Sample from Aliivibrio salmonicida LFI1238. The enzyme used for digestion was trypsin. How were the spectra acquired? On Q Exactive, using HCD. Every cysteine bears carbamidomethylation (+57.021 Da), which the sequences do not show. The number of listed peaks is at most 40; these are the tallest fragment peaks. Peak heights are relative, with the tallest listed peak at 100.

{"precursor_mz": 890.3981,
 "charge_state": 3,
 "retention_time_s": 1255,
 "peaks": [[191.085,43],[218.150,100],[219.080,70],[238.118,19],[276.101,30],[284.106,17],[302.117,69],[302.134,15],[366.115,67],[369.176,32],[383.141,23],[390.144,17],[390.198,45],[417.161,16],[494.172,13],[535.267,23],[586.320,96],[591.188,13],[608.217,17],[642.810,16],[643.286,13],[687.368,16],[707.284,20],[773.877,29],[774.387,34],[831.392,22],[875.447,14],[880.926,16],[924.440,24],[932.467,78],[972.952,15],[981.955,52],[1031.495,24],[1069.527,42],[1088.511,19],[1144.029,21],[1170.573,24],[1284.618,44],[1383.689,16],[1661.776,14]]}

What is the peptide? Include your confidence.
* M[Oxidation]AM[Oxidation]QNVDSVDYVNTHGTSTPVGDAK	99%

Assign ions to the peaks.
  218.150 y(2)
  390.198 y(4)
  586.320 y(6)
  687.368 y(7)
  875.447 y(9)
  932.467 y(10)
  1069.527 y(11)
  535.267 y(11)^2
  1170.573 y(12)
  1284.618 y(13)
  642.810 y(13)^2
  1383.689 y(14)
  773.877 y(15)^2
  1661.776 y(16)
  831.392 y(16)^2
  880.926 y(17)^2
  924.440 y(18)^2
  981.955 y(19)^2
  1031.495 y(20)^2
  1088.511 y(21)^2
  219.080 b(2)
  366.115 b(3)
  494.172 b(4)
  608.217 b(5)
  707.284 b(6)
  972.952 y(19)-18^2
  1144.029 y(22)-17^2
  302.117 b(3)-64
  591.188 b(5)-17
  643.286 b(6)-64
  191.085 a(2)
  276.101 M[Oxidation]Q internal
  302.134 VDS internal
  369.176 PVGD internal
  390.144 M[Oxidation]QN internal
  417.161 DSVD internal

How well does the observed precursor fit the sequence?
The deviation from the calculated m/z of 890.3988 is -0.8 ppm.

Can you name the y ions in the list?
y2, y4, y6, y7, y9, y10, y11, y12, y13, y14, y15, y16, y17, y18, y19, y20 and y21.

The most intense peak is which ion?
Assignment for m/z 218.150: y(2), i.e. the last 2 residues (AK), charge 1+.